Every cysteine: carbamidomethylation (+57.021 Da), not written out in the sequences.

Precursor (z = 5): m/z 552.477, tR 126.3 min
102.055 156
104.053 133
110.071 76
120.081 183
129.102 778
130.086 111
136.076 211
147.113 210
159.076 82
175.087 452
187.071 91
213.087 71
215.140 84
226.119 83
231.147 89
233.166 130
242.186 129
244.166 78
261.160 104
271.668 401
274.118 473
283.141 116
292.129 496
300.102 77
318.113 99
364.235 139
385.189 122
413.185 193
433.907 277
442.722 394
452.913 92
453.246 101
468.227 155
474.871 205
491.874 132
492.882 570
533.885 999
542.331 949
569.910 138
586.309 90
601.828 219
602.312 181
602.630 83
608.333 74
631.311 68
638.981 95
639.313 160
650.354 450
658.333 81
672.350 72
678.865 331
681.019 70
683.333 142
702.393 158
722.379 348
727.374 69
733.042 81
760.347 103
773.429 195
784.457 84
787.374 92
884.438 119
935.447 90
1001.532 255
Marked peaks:
129.102	y_1-H2O
650.354	y_11++
722.379	y_13++
678.865	y_12++
433.907	y_11+++
601.828	y_10++
147.113	y_1
413.185	b_4-H2O
102.055	a_1
104.053	Imm-M
130.086	y_1-NH3
453.246	y_12+++ 13C
318.113	b_3
452.913	y_12+++
187.071	b_2
226.119	internal-GPA
159.076	a_2
733.042	y_21+++
300.102	b_3-H2O
681.019	y_19+++
Sequences that fit:
1. EGMLMGVKPGEDASGPAEDLVRRSEK [0.90]
Formula: C114H192N34O41S2 | Theoretical neutral mass: 2757.3426 Da | Neutral mass: 2757.349 Da

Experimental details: Sample: Homo sapiens. Experimental condition: material: colorectal tissue, microdissected cells (FFPE); clinical group: adenoma. Proteolysis: trypsin. Acquired with HCD fragmentation.